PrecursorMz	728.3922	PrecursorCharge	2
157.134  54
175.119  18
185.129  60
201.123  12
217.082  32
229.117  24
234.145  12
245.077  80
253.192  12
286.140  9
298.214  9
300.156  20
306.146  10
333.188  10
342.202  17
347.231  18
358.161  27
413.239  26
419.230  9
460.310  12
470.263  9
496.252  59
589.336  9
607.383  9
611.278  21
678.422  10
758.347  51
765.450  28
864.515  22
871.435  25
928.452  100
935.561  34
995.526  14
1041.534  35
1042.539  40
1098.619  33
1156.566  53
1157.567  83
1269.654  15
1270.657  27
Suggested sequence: DEIYAVSAFILSK
Match confidence: almost certain, 99%
Other candidates: n/a
Precursor error: +2.8 ppm
Matched intensity: 29%
Cleavages seen: 10 of 12
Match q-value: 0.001
Protein match: Nitrogen fixation protein FixP (B9G79_06245, A0A1Z3N6V5)
Position in protein: 157-169
Protein's organism: Bdellovibrio bacteriovorus
Measured neutral mass: 1454.770 Da
Residues the ladder does not order: D1-E2, S12-K13
Annotation:
157.134  54 <n/a>
175.119  18 <n/a>
185.129  60 <n/a>
201.123  12 <n/a>
217.082  32 <a2>
229.117  24 <n/a>
234.145  12 <y2>
245.077  80 <b2>
253.192  12 <n/a>
286.140  9 <n/a>
298.214  9 <n/a>
300.156  20 <n/a>
306.146  10 <internal SAF>
333.188  10 <n/a>
342.202  17 <n/a>
347.231  18 <y3>
358.161  27 <b3>
413.239  26 <n/a>
419.230  9 <internal SAFI>
460.310  12 <y4>
470.263  9 <n/a>
496.252  59 <n/a>
589.336  9 <n/a>
607.383  9 <y5>
611.278  21 <n/a>
678.422  10 <y6>
758.347  51 <n/a>
765.450  28 <y7>
864.515  22 <y8>
871.435  25 <n/a>
928.452  100 <n/a>
935.561  34 <y9>
995.526  14 <n/a>
1041.534  35 <n/a>
1042.539  40 <n/a>
1098.619  33 <y10>
1156.566  53 <n/a>
1157.567  83 <n/a>
1269.654  15 <n/a>
1270.657  27 <n/a>

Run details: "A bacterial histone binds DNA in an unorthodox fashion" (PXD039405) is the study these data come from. Sample conditions: organism: Bdellovibrio bacteriovorus; material: cells; extract: whole cell extract; method: Q Exactive, HCD, 120 min gradient. Protease: trypsin. Method used for fragmentation: HCD.